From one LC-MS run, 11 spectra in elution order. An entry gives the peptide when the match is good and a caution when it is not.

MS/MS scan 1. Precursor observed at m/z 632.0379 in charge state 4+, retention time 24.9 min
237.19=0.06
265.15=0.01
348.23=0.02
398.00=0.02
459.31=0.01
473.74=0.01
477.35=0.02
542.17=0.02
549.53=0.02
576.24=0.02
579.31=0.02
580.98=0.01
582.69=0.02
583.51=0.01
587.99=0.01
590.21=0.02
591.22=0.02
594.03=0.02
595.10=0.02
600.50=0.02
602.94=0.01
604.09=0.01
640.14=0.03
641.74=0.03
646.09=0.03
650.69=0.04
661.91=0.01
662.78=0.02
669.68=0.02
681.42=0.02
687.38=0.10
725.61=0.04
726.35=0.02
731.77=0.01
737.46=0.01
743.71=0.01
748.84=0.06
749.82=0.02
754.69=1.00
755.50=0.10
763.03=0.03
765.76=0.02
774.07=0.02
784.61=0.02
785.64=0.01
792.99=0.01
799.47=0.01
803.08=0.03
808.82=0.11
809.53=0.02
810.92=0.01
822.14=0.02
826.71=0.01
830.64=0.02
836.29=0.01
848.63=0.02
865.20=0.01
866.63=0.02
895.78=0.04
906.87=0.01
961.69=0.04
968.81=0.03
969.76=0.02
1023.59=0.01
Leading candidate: TYSDHPEKVN(+0.98)KDDEEFIESNK, probability 90%
Modifications: deamidation on N10
Organism: Homo sapiens
Residues the ladder does not order: S3-D4, P6-E7, K8-K11, E15-K21
Annotated peaks:
848.63	y14(2+)
961.69	y16(2+)
687.38	y17(3+)
754.69	y19(3+)
808.82	y20(3+)
650.69	b11(2+)
765.76	b13(2+)
830.64	b14(2+)
237.19	a2

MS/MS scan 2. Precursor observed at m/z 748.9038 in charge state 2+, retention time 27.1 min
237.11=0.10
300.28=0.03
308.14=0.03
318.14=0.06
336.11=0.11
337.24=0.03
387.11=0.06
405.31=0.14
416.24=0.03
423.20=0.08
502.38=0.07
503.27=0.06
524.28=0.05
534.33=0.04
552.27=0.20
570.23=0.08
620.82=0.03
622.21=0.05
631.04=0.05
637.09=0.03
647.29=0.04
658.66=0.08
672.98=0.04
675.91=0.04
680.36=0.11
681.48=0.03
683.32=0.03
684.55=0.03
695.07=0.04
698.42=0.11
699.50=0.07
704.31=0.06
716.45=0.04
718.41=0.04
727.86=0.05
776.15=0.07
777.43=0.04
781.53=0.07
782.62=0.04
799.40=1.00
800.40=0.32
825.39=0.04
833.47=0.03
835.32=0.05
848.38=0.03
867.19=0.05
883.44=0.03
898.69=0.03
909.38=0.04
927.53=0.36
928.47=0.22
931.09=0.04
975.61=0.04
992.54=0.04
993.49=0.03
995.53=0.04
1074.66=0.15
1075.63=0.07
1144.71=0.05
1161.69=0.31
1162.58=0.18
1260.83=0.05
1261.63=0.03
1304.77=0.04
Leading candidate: (+27.99)-AHVSFKPTVAQQR, probability 85%
Modifications: formylation on the N-terminus
Organism: Homo sapiens
Residues the ladder does not order: A1-H2, P7-V9, A10-R13
Annotated peaks:
502.38	y4
799.40	y7
927.53	y8
1074.66	y9
1161.69	y10
1260.83	y11
237.11	b2
336.11	b3
423.20	b4
570.23	b5
698.42	b6
995.53	b9
781.53	y7-H2O
1144.71	y10-NH3
318.14	b3-H2O
405.31	b4-H2O
552.27	b5-H2O
680.36	b6-H2O
777.43	b7-H2O
1304.77	b12-H2O
308.14	a3
782.62	y7-H2O M+1
800.40	y7 M+1
928.47	y8 M+1
1075.63	y9 M+1
1162.58	y10 M+1
1261.63	y11 M+1

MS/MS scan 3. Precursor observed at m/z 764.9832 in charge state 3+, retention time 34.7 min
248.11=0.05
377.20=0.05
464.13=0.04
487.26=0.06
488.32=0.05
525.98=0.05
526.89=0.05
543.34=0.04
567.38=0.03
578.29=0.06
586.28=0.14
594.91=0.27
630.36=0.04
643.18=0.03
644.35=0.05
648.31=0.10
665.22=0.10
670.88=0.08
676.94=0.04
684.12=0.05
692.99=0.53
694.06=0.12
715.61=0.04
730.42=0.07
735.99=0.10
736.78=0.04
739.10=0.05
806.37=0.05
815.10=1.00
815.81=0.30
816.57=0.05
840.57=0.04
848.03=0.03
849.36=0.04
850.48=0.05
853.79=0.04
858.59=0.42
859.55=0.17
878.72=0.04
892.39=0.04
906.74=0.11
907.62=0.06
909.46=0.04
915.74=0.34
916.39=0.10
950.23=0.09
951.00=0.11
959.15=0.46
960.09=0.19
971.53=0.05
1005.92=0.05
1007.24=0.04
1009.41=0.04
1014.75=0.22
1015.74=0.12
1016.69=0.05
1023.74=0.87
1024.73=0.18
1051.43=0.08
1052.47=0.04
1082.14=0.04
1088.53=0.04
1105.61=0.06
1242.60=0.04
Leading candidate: SC(+57.02)ESNSPFPVHPGTAEC(+57.02)C(+57.02)T(+27.99)K, probability 85%
Modifications: carbamidomethylation on C2, carbamidomethylation on C17, carbamidomethylation on C18 and formylation on T19
Organism: Homo sapiens
Residues the ladder does not order: P7-F8, P12-C18, T19-K20
Annotated peaks:
1051.43	y9
594.91	y10(2+)
644.35	y11(2+)
692.99	y12(2+)
815.10	y14(2+)
858.59	y15(2+)
915.74	y16(2+)
959.15	y17(2+)
1023.74	y18(2+)
735.99	y19(3+)
248.11	b2
377.20	b3
464.13	b4
665.22	b6
909.46	b8
1105.61	b10
1242.60	b11
1009.41	b18(2+)
648.31	b6-NH3
892.39	b8-NH3
906.74	y16-H2O(2+) or y16-NH3(2+)
950.23	y17-H2O(2+) or y17-NH3(2+)
1014.75	y18-H2O(2+) or y18-NH3(2+)
1052.47	y9 M+1

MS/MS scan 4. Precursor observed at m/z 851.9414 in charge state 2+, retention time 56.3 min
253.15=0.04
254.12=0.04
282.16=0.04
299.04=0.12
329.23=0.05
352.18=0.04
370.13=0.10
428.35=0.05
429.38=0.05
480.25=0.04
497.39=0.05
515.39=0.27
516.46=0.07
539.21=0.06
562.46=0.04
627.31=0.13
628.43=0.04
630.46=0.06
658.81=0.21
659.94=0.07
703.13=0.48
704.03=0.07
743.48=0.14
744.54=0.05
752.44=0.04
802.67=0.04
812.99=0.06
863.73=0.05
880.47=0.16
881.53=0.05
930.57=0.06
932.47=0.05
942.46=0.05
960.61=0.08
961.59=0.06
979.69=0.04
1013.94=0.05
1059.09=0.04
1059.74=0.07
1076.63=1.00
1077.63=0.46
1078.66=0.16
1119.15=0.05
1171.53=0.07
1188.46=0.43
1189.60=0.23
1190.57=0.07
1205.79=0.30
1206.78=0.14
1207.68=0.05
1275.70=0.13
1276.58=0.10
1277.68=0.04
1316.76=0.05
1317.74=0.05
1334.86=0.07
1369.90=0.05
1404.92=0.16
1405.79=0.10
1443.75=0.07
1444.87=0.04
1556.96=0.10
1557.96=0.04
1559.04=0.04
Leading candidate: (+27.99)-NGVAQEPVHLDSPAIK, probability 85%
Modifications: formylation on the N-terminus
Organism: Homo sapiens
Residues the ladder does not order: N1-G2, P13-A14
Annotated peaks:
428.35	y4
515.39	y5
630.46	y6
743.48	y7
880.47	y8
979.69	y9
1076.63	y10
1205.79	y11
1404.92	y13
703.13	y13(2+)
752.44	y14(2+)
299.04	b3
370.13	b4
627.31	b6
960.61	b9
1188.46	b11
1275.70	b12
1443.75	b14
1556.96	b15
497.39	y5-H2O
1059.74	y10-NH3
1316.76	y12-NH3
282.16	b3-NH3
352.18	b4-H2O
480.25	b5-H2O
942.46	b9-H2O
1171.53	b11-NH3
932.47	a9
516.46	y5 M+1
628.43	b6 M+1
744.54	y7 M+1
881.53	y8 M+1
1077.63	y10 M+1
1189.60	b11 M+1
1206.78	y11 M+1
1276.58	b12 M+1
1405.79	y13 M+1
1444.87	b14 M+1
1557.96	b15 M+1

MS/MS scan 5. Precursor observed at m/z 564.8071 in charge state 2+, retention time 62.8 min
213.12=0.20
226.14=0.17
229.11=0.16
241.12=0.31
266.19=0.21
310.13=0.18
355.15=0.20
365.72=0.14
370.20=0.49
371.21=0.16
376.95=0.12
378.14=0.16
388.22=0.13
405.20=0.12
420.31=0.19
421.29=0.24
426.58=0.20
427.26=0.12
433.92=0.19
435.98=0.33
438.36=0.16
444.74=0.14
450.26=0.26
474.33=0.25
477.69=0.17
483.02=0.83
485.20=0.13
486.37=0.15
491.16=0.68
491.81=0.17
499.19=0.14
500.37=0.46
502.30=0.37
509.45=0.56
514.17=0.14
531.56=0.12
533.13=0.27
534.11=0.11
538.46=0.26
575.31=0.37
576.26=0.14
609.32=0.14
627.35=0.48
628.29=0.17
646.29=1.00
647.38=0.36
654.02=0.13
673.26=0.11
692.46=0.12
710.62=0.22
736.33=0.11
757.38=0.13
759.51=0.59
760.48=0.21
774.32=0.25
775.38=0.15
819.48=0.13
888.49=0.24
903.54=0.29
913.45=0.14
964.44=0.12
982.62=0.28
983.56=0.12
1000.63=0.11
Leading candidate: (+27.99)-LVELAHQYK, probability 90%
Modifications: formylation on the N-terminus
Organism: Homo sapiens
Residues the ladder does not order: L1-V2
Annotated peaks:
310.13	y2
438.36	y3
575.31	y4
646.29	y5
759.51	y6
888.49	y7
444.74	y7(2+)
241.12	b2
370.20	b3
819.48	b7
982.62	b8
964.44	b8-H2O
213.12	a2
371.21	b3 M+1
576.26	y4 M+1
647.38	y5 M+1
760.48	y6 M+1
983.56	b8 M+1

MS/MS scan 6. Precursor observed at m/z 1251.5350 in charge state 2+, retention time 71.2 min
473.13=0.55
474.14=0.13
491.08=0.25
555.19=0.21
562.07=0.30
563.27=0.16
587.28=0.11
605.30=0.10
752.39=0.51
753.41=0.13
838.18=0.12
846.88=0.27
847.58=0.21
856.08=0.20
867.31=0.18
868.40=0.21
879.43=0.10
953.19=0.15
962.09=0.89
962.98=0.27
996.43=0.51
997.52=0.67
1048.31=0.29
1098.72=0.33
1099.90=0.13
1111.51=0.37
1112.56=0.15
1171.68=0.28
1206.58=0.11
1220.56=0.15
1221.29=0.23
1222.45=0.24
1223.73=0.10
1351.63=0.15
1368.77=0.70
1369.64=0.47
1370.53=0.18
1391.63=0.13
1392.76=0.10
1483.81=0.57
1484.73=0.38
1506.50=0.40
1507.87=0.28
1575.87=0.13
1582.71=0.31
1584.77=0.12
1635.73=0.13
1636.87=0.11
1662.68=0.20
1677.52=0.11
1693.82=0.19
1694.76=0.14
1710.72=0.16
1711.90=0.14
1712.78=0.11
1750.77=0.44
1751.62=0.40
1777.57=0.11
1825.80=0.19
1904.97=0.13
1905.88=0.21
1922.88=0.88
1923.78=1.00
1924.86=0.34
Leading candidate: (+27.99)-MFTTAPDQVDKEDEDFQESNK, probability 70%; alternatively MFT(+27.99)TAPDQVDKEDEDFQESNK, probability 10%
Annotated peaks under the best match:
605.30	y5
752.39	y6
867.31	y7
996.43	y8
1111.51	y9
1368.77	y11
1483.81	y12
1582.71	y13
1710.72	y14
856.08	y14(2+)
1825.80	y15
1922.88	y16
962.09	y16(2+)
997.52	y17(2+)
1048.31	y18(2+)
1098.72	y19(2+)
1391.63	b12
1635.73	b14
1750.77	b15
587.28	y5-H2O
1222.45	y10-H2O
1351.63	y11-NH3
1693.82	y14-NH3
846.88	y14-H2O(2+)
1905.88	y16-NH3
753.41	y6 M+1
1112.56	y9 M+1
1369.64	y11 M+1
1392.76	b12 M+1
1484.73	y12 M+1
1636.87	b14 M+1
1694.76	y14-NH3 M+1
1711.90	y14 M+1
1751.62	b15 M+1
1923.78	y16 M+1

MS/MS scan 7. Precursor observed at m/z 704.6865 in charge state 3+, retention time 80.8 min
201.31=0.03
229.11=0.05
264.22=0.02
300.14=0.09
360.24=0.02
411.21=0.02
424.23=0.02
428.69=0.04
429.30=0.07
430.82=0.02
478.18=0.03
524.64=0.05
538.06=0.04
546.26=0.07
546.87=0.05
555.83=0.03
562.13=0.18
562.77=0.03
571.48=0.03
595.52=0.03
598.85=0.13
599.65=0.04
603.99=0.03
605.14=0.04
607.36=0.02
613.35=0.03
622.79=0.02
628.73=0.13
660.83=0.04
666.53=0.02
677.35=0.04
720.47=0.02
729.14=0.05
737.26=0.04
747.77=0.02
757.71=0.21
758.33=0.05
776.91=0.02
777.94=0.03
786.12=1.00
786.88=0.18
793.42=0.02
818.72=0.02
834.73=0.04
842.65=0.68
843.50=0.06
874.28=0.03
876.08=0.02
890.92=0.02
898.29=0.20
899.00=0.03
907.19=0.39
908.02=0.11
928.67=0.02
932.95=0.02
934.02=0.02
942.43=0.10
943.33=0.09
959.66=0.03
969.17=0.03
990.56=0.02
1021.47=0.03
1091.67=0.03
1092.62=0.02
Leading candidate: (+27.99)-SLAELGGHLDQQVEEFRR, probability 75%; alternatively S(+27.99)LAELGGHLDQQVEEFRR, probability 15%
Organism: Homo sapiens
Annotated peaks under the best match:
478.18	y3
1091.67	y8
603.99	y9(2+)
729.14	y11(2+)
757.71	y12(2+)
786.12	y13(2+)
842.65	y14(2+)
562.13	y14(3+)
907.19	y15(2+)
942.43	y16(2+)
628.73	y16(3+)
229.11	b2
300.14	b3
429.30	b4
793.42	b8
1021.47	b10
898.29	y15-H2O(2+) or y15-NH3(2+)
1092.62	y8 M+1

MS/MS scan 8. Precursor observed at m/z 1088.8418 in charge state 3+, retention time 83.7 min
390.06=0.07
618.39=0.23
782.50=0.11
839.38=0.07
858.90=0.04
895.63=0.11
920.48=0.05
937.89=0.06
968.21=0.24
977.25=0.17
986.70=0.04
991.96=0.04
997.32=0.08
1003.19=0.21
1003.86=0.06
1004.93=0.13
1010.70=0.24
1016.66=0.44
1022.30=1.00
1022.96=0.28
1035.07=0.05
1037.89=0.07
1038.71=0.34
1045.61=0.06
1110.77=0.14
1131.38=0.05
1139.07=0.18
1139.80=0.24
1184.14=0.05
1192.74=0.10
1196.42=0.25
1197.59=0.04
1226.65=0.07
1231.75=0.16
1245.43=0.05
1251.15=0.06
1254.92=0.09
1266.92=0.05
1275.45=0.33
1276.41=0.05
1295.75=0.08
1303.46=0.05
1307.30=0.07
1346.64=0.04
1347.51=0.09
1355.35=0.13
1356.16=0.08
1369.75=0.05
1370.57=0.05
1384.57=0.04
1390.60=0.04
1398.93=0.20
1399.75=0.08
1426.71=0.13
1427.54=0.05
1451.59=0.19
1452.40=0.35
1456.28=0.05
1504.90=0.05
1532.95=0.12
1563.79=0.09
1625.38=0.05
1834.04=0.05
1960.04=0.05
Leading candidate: SLGPNSC(+57.02)SANGPGLYLIHGPNLYC(+57.02)YSD(-18.01)VEK, probability 55%; alternatively SLGPNSC(+57.02)SANGPGLYLIHGPNLYC(+57.02)YS(-18.01)DVEK, probability 20%; alternatively SLGPNSC(+57.02)SANGPGLYLIHGPNLYC(+57.02)YSDVE(-18.01)K, probability 10%
Organism: Homo sapiens
Annotated peaks under the best match:
1369.75	y11
1426.71	y12
1563.79	y13
782.50	y13(2+)
895.63	y15(2+)
977.25	y16(2+)
1139.07	y20(2+)
1196.42	y21(2+)
1231.75	y22(2+)
1275.45	y23(2+)
1355.35	y24(2+)
1398.93	y25(2+)
1003.19	y27(3+)
1532.95	y28(2+)
1022.30	y28(3+)
968.21	y16-H2O(2+)
1110.77	y19(2+) or b22(2+)
1370.57	y11 M+1
1427.54	y12 M+1

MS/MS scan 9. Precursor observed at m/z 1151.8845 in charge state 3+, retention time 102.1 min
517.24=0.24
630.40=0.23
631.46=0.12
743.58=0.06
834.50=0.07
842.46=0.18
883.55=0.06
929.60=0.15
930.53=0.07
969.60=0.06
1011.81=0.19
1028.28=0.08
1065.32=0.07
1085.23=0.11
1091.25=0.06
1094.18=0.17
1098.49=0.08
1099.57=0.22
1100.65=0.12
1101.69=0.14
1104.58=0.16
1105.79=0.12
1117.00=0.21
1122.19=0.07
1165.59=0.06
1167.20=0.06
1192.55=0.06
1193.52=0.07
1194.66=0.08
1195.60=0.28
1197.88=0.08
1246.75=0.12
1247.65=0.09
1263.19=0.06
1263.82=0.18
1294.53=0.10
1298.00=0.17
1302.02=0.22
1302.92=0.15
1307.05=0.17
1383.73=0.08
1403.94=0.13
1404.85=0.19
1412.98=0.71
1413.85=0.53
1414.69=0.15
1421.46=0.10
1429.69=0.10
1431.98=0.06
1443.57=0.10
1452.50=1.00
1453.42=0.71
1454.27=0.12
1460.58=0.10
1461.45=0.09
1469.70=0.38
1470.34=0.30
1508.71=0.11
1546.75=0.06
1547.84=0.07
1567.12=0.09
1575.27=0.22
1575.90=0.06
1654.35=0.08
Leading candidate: (+27.99)-FSC(+57.02)KPGFTIVGPNSVQC(+57.02)YHFGLSPDLPIC(+57.02)K, probability 65%; alternatively FS(+27.99)C(+57.02)KPGFTIVGPNSVQC(+57.02)YHFGLSPDLPIC(+57.02)K, probability 20%
Organism: Homo sapiens
Annotated peaks under the best match:
517.24	y4
630.40	y5
842.46	y7
929.60	y8
1099.57	y10
1246.75	y11
1383.73	y12
1546.75	y13
1117.00	y19(2+)
1302.02	y23(2+)
1452.50	y26(2+)
1165.59	b10
1104.58	b19(2+)
1263.19	b22(2+)
1307.05	b23(2+)
1412.98	b25(2+)
1654.35	b29(2+)
1508.71	b27-H2O(2+)
1194.66	y21(2+) or a11
1403.94	y25(2+) or b25-H2O(2+)
631.46	y5 M+1
930.53	y8 M+1
1100.65	y10 M+1
1247.65	y11 M+1
1547.84	y13 M+1

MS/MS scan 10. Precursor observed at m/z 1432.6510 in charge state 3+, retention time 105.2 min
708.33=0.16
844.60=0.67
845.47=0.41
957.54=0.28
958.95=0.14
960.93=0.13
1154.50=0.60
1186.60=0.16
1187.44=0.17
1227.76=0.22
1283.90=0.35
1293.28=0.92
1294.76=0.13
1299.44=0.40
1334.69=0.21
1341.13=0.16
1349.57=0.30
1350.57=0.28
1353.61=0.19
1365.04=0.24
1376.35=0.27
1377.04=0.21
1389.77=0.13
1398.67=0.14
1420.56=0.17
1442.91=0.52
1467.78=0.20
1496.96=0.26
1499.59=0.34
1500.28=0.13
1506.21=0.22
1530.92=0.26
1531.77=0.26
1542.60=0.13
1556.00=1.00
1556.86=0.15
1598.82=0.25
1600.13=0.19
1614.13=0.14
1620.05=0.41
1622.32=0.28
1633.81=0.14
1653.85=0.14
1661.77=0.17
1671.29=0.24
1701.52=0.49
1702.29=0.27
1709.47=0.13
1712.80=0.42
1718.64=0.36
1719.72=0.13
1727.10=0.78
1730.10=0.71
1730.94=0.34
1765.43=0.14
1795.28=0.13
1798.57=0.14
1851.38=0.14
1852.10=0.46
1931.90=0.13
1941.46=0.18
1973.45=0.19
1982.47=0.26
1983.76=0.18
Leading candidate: AVYTC(+57.02)NEGYQLLGEINYREC(+57.02)DTDGWTN(+0.98)DIPIC(+57.02)EVVK, probability 75%
Annotated peaks:
844.60	y7
957.54	y8
1187.44	y10
1154.50	y19(2+)
1293.28	y21(2+)
1349.57	y22(2+)
1442.91	y24(2+)
1499.59	y25(2+)
1556.00	y26(2+)
1620.05	y27(2+)
1701.52	y28(2+)
1730.10	y29(2+)
1851.38	y31(2+)
1186.60	b10
1299.44	b11
1598.82	b14
1727.10	b29(2+)
845.47	y7 M+1

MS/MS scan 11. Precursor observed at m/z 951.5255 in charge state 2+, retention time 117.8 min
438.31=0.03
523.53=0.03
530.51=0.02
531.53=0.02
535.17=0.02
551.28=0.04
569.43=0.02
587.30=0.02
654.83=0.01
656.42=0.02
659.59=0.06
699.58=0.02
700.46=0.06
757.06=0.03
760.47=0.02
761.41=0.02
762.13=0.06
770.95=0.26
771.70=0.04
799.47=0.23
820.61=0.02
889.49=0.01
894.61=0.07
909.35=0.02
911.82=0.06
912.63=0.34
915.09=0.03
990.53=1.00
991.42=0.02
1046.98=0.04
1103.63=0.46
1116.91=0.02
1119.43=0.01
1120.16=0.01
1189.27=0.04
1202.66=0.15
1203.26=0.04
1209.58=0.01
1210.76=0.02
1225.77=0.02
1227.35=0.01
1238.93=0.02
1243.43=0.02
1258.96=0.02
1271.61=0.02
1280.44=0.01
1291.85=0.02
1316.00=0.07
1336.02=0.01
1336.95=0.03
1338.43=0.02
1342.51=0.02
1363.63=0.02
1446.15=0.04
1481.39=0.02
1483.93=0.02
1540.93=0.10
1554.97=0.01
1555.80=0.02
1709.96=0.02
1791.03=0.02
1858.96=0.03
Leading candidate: (+27.99)-FSVPAGIVIPSFQALTAR, probability 80%; alternatively FS(+27.99)VPAGIVIPSFQALTAR, probability 5%
Organism: Homo sapiens
Annotated peaks under the best match:
659.59	y6
990.53	y9
1103.63	y10
1202.66	y11
1316.00	y12
1540.93	y15
770.95	y15(2+)
587.30	b6
700.46	b7
799.47	b8
912.63	b9
1555.80	b15
762.13	y15-H2O(2+)
894.61	b9-H2O
1225.77	b12-H2O
991.42	y9 M+1

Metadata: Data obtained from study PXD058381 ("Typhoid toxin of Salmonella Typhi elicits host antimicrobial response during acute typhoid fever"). The sample derives from Homo sapiens. Experimental condition: material: blood plasma, immunodepleted of 14 abundant proteins. Enzyme used for proteolysis: trypsin. These are CID spectra acquired on LTQ Orbitrap Elite. MS2 resolution: low (0.5 m/z tolerance).